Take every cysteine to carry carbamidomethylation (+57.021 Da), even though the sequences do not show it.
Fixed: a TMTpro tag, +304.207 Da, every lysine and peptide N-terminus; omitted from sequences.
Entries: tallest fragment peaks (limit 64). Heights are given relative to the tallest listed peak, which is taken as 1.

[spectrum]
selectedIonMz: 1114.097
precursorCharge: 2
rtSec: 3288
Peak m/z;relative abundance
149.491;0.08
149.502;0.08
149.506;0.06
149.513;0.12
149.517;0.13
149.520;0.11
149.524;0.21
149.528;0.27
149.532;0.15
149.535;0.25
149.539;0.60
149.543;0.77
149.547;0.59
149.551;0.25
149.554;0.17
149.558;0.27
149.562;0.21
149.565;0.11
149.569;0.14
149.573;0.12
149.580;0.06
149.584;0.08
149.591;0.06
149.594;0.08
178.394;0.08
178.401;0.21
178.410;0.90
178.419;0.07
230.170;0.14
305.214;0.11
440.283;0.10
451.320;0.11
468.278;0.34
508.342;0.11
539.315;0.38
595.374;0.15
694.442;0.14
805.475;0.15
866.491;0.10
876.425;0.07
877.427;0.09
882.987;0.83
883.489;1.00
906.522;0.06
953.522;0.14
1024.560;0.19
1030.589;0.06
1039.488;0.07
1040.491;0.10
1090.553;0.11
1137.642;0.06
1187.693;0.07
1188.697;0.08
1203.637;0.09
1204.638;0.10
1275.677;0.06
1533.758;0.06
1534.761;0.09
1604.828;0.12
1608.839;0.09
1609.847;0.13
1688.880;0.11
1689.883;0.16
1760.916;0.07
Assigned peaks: y1 +K = 451.320; y2 +G = 508.342; y3 +S = 595.374; y4 +V = 694.442; y6 +GD = 866.491; y7 +S = 953.522; y8 +A = 1024.560; y9 +I = 1137.642; y14 = 1688.880; b1 +Y = 468.278; b2 +A = 539.315; b7 = 1090.553; b8 +I = 1203.637; b12 = 1533.758; a1 = 440.283; whole tag = 305.214; b8 isotope = 1204.638; b12 isotope = 1534.761; y14 isotope = 1689.883
Assignment: YAPSGFYIASGDVSGK (prob. 99%)
Modified residues: only the fixed ones
Formula: C90[13C]14H157N19[15N]4O30
Intensity explained: 22%
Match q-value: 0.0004
Species: Homo sapiens
Observed mass: 2226.179 Da

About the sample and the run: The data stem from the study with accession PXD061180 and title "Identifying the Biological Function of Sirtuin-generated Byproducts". The material is from Homo sapiens. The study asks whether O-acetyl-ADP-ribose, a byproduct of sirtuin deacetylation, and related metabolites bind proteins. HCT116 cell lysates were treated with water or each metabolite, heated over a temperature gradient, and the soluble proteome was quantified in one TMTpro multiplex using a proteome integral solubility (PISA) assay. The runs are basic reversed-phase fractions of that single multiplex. Sample details: strain: HCT116; material: cell lysate; extract: soluble fraction after 48-58 °C heat gradient; multiplexed treatments: water control, O-acetyl-ADP-ribose, ADP-ribose, nicotinamide, NAD, AMP (1 mM each). Proteins were proteolysed with trypsin. These are HCD spectra acquired on Orbitrap Fusion Lumos.